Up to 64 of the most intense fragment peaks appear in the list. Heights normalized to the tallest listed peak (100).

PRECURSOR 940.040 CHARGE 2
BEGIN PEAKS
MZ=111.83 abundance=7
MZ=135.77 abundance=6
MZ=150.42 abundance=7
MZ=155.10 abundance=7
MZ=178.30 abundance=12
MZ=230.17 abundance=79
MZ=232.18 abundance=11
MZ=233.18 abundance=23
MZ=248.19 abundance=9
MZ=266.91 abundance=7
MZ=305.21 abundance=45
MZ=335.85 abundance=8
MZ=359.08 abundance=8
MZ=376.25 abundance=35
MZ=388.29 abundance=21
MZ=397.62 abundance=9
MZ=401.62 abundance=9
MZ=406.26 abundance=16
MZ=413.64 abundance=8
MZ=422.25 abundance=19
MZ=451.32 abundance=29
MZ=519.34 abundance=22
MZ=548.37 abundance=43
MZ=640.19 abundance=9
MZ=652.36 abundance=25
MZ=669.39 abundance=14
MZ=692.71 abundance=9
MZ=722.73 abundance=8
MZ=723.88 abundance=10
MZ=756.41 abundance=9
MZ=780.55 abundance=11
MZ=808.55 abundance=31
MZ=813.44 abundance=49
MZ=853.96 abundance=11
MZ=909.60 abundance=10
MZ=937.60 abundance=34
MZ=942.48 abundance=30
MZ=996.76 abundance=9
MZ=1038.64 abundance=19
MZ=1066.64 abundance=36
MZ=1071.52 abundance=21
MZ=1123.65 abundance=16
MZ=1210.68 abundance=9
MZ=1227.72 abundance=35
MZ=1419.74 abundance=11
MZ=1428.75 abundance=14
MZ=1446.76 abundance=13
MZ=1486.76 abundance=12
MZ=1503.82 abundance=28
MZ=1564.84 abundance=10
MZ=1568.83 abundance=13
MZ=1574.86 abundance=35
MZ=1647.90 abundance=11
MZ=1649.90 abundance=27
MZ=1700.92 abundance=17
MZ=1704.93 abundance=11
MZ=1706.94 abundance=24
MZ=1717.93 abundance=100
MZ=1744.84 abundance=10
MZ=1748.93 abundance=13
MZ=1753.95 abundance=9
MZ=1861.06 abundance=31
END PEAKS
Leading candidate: [TMTpro]-AK[TMTpro]EEGSW[Dioxidation]K[TMTpro] [90%]
Modifications: a TMTpro tag on the N-terminus, a TMTpro tag on K2, dioxidation on W7 and a TMTpro tag on K8; Formula: C65[13C]21H138N14[15N]6O25; Intensity explained: 38%; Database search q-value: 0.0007; Source protein: Sodium/potassium-transporting ATPase subunit beta-1 (Atp1b1, P14094); Order not shown by the fragments: none
Annotated peaks:
BEGIN PEAKS
MZ=111.83 abundance=7 assignment=?
MZ=135.77 abundance=6 assignment=?
MZ=150.42 abundance=7 assignment=?
MZ=155.10 abundance=7 assignment=?
MZ=178.30 abundance=12 assignment=?
MZ=230.17 abundance=79 assignment=?
MZ=232.18 abundance=11 assignment=?
MZ=233.18 abundance=23 assignment=?
MZ=248.19 abundance=9 assignment=?
MZ=266.91 abundance=7 assignment=?
MZ=305.21 abundance=45 assignment=whole tag
MZ=335.85 abundance=8 assignment=?
MZ=359.08 abundance=8 assignment=?
MZ=376.25 abundance=35 assignment=b1
MZ=388.29 abundance=21 assignment=?
MZ=397.62 abundance=9 assignment=?
MZ=401.62 abundance=9 assignment=?
MZ=406.26 abundance=16 assignment=?
MZ=413.64 abundance=8 assignment=?
MZ=422.25 abundance=19 assignment=?
MZ=451.32 abundance=29 assignment=y1
MZ=519.34 abundance=22 assignment=?
MZ=548.37 abundance=43 assignment=?
MZ=640.19 abundance=9 assignment=?
MZ=652.36 abundance=25 assignment=y2-NH3
MZ=669.39 abundance=14 assignment=y2
MZ=692.71 abundance=9 assignment=?
MZ=722.73 abundance=8 assignment=?
MZ=723.88 abundance=10 assignment=?
MZ=756.41 abundance=9 assignment=y3
MZ=780.55 abundance=11 assignment=a2
MZ=808.55 abundance=31 assignment=b2
MZ=813.44 abundance=49 assignment=y4
MZ=853.96 abundance=11 assignment=?
MZ=909.60 abundance=10 assignment=a3
MZ=937.60 abundance=34 assignment=b3
MZ=942.48 abundance=30 assignment=y5
MZ=996.76 abundance=9 assignment=?
MZ=1038.64 abundance=19 assignment=a4
MZ=1066.64 abundance=36 assignment=b4
MZ=1071.52 abundance=21 assignment=y6
MZ=1123.65 abundance=16 assignment=b5
MZ=1210.68 abundance=9 assignment=b6
MZ=1227.72 abundance=35 assignment=?
MZ=1419.74 abundance=11 assignment=?
MZ=1428.75 abundance=14 assignment=b7
MZ=1446.76 abundance=13 assignment=?
MZ=1486.76 abundance=12 assignment=?
MZ=1503.82 abundance=28 assignment=y7
MZ=1564.84 abundance=10 assignment=?
MZ=1568.83 abundance=13 assignment=?
MZ=1574.86 abundance=35 assignment=?
MZ=1647.90 abundance=11 assignment=?
MZ=1649.90 abundance=27 assignment=?
MZ=1700.92 abundance=17 assignment=?
MZ=1704.93 abundance=11 assignment=?
MZ=1706.94 abundance=24 assignment=?
MZ=1717.93 abundance=100 assignment=?
MZ=1744.84 abundance=10 assignment=?
MZ=1748.93 abundance=13 assignment=?
MZ=1753.95 abundance=9 assignment=?
MZ=1861.06 abundance=31 assignment=?
END PEAKS

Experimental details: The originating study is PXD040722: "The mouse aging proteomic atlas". Species: Mus musculus. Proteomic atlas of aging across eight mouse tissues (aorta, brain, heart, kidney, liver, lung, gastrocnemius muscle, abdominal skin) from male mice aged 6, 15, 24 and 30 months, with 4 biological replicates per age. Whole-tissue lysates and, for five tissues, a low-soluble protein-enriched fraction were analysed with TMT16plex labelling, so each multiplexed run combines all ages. Sample conditions: strain: C57BL/6J; genotype: wild type; mixed in run: ages 6, 15, 24 and 30 months. Digestion enzyme: trypsin. The instrument was Orbitrap Fusion Lumos.